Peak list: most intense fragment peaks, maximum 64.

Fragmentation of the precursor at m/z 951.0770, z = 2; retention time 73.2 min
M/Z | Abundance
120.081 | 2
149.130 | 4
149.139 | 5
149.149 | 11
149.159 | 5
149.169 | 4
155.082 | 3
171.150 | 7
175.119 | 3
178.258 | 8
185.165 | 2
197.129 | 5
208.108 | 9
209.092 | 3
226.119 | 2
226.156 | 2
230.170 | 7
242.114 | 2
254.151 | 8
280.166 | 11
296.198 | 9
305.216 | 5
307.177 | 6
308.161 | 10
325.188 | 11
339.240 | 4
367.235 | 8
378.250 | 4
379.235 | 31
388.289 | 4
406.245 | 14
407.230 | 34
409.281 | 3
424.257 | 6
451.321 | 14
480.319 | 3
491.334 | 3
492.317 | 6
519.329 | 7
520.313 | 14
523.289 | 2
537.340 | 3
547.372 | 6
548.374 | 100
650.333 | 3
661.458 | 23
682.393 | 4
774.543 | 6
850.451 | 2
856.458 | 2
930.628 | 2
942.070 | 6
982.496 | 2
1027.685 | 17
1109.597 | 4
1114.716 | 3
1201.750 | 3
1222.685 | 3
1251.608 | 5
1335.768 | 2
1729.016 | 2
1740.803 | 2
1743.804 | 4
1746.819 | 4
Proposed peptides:
1. QPVVIYSSPGVILPK(tmtpro) - confident, 99%
Modified residues: a TMTpro tag on K15
Explained intensity: 69%
Measured neutral mass: 1900.139 Da
Peak labels: 155.082 int. PG, 197.129 int. PV, 208.108 b2-H2O, 209.092 b2-NH3, 226.119 b2, 242.114 int. SPG, 254.151 int. PGV, 296.198 int. PVV, 305.216 whole tag, 307.177 b3-H2O, 308.161 b3-NH3, 325.188 b3, 367.235 int. PGVI, 406.245 b4-H2O, 407.230 b4-NH3, 409.281 int. PVVI, 424.257 b4, 451.321 y1, 480.319 int. PGVIL, 519.329 b5-H2O, 520.313 b5-NH3, 537.340 b5, 548.374 y2, 661.458 y3, 682.393 b6-H2O, 774.543 y4, 856.458 b8-H2O, 930.628 y6, 942.070 parent-H2O(2+), 1027.685 y7, 1109.597 b11-H2O, 1114.716 y8, 1201.750 y9, 1222.685 b12-H2O, 1335.768 b13-H2O

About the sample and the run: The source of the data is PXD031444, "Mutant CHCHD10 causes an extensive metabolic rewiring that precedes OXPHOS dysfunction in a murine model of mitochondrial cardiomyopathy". Source organism: Mus musculus. Sample details: material: heart. Proteins were subjected to digestion with trypsin. Instrument: Orbitrap Fusion Lumos; fragmentation: HCD.